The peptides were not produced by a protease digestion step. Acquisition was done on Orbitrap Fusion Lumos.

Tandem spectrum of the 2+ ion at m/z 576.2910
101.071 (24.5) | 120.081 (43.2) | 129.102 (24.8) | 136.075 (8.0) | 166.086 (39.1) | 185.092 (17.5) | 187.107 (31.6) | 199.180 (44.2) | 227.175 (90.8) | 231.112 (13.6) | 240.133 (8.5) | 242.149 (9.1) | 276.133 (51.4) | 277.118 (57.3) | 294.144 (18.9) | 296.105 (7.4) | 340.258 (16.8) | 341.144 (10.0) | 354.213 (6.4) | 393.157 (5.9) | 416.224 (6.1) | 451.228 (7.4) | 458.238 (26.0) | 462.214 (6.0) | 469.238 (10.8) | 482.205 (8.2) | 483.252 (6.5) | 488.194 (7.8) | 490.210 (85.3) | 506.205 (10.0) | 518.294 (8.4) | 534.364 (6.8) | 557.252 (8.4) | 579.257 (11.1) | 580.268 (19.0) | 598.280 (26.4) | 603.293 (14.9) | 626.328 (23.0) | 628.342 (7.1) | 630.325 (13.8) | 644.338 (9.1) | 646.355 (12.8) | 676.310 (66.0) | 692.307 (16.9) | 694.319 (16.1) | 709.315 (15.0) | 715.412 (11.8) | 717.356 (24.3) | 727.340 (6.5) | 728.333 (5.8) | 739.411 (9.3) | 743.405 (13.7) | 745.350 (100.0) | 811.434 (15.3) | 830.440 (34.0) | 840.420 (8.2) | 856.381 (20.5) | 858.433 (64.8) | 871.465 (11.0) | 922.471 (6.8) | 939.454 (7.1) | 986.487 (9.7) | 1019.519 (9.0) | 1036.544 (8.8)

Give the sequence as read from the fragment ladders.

The precursor ion (m/z 576.2910, charge 2+) has a neutral mass of 1150.567 Da.

Stepping through the y ions from the C-terminus, beginning from water plus a proton (19.018):
y1 166.086: +147.068 = F
y2 294.144: +128.058 = Q
y ion 811.434: +517.290 = a stretch of undetermined residues
y ion 1036.544: +225.110 = possibly P + Q
Final y -> MH+: 115.03 = D

Stepping through the b ions from the N-terminus, beginning from a proton (1.007):
b ion 341.144: +340.137 = a stretch of undetermined residues
b ion 469.238: +128.094 = K
b ion 598.280: +129.042 = E
b ion 745.350: +147.070 = F
b ion 858.433: +113.083 = L/I
b ion 986.487: +128.054 = Q
The gap from the last b ion to the whole peptide (MH+, less water) is 147.08, which corresponds to F

These steps get as far as D[225.110]KEFLQF, leaving the gaps open. Read L as L or I.

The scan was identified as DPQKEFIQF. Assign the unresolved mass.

225.110 Da is PQ, whose residues add up to 225.111.
The peptide's calculated mass is 1150.566 Da.

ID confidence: 0.99
Peaks accounted for: {"101.071": "imm Q", "120.081": "imm F", "166.086": "y1+", "185.092": "a2+", "276.133": "y2-H2O+", "277.118": "y2-NH3+", "294.144": "y2+", "341.144": "b3+", "354.213": "int PQK", "451.228": "b4-H2O+", "469.238": "b4+", "483.252": "int PQKE", "518.294": "int KEFI", "580.268": "b5-H2O+", "598.280": "b5+", "630.325": "int PQKEF", "717.356": "a6+", "727.340": "b6-H2O+", "743.405": "int PQKEFI", "745.350": "b6+", "811.434": "y6+", "830.440": "a7+", "840.420": "b7-H2O+", "858.433": "b7+", "922.471": "y7-NH3+", "986.487": "b8+", "1019.519": "y8-NH3+", "1036.544": "y8+"}